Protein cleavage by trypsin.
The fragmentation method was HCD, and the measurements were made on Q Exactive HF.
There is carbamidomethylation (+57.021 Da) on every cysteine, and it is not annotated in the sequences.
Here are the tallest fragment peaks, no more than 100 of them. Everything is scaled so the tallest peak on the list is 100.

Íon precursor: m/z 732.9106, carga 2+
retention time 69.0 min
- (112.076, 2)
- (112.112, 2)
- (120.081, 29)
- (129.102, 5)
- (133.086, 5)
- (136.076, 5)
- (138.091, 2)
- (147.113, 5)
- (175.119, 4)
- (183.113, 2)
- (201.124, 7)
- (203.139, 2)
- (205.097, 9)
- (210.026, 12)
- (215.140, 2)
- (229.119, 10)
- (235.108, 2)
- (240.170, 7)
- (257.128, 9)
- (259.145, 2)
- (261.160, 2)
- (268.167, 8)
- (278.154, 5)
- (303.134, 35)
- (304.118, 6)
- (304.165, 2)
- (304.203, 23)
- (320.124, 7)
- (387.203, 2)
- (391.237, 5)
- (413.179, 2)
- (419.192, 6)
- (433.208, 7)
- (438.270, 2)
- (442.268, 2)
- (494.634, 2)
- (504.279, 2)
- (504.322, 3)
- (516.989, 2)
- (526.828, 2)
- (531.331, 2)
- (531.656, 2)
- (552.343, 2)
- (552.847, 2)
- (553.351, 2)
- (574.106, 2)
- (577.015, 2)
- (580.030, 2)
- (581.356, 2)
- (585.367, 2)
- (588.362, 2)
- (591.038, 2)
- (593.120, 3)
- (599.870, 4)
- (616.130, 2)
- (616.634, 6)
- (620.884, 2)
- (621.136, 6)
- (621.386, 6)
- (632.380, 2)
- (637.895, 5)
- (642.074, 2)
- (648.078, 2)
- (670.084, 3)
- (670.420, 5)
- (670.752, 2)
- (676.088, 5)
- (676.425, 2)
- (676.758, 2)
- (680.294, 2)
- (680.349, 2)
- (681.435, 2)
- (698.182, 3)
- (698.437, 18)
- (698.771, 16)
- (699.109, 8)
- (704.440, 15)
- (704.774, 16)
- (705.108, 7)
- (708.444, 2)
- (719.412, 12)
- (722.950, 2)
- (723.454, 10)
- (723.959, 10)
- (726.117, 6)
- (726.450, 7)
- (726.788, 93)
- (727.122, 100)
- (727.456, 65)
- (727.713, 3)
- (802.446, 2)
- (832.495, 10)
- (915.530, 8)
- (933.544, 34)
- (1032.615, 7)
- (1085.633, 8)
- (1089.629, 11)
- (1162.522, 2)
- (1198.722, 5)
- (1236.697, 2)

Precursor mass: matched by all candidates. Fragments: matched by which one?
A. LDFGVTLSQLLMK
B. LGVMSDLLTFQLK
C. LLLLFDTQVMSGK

A
For the b and y ions, the match counts are 13 for A, 1 for B and 2 for C.

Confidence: 99%
Marked peaks: 933.54 (y(8)), 120.08 (immonium F), 719.41 (y(6)), 1089.63 (y(10)), 832.50 (y(7)), 229.12 (b(2)), 915.53 (y(8)-H2O), 1032.62 (y(9)), 201.12 (a(2)), 433.21 (b(4)), 147.11 (y(1)), 129.10 (y(1)-H2O), 391.24 (y(3)), 278.15 (y(2)), 504.32 (y(4)), 1236.70 (y(11)), 632.38 (y(5))